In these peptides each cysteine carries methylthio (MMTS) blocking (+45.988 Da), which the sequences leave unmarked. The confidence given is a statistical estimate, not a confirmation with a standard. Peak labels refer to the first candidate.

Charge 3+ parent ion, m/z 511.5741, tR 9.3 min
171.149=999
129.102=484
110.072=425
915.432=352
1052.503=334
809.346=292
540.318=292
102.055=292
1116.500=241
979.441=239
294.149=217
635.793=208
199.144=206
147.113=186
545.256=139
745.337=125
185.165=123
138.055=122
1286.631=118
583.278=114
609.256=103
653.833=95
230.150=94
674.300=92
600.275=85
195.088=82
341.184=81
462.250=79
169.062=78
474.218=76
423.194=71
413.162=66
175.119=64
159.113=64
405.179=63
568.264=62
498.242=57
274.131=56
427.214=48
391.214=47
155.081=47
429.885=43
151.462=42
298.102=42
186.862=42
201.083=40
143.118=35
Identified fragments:
  147.113 y1 +K
  294.149 y2 +M(ox)
  423.194 y3 +E
  609.256 y5 +AD
  809.346 y7 +AE
  405.179 y7(2+)
  979.441 y9 +GL
  1116.500 y10 +H
  199.144 b2 +VV
  129.102 y1-H2O
  230.150 y2-CH4SO
  474.218 y4-CH4SO
  545.256 y5-CH4SO
  674.300 y6-CH4SO
  745.337 y7-CH4SO
  1052.503 y10-CH4SO
  171.149 a2
  195.088 int(HG)
  413.162 int(AM(ox)HG)
  102.055 E immonium
  110.072 H immonium
Sequence: VVAM(ox)HGLAEADEM(ox)K
Posterior probability: 99%
Mods: oxidation on M4 and oxidation on M13
Chemical formula: C63H105N17O23S2
Cleavages seen: 8 of 13
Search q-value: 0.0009
Observed mass: 1531.700 Da
Order taken from the database: A3-M4, G6-L7, A8-E9, A10-D11

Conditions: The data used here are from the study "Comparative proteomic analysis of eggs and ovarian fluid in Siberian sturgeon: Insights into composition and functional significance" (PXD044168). The specimen is from Acipenser baerii. Digestion: trypsin. MS/MS acquired on Orbitrap Exploris 480.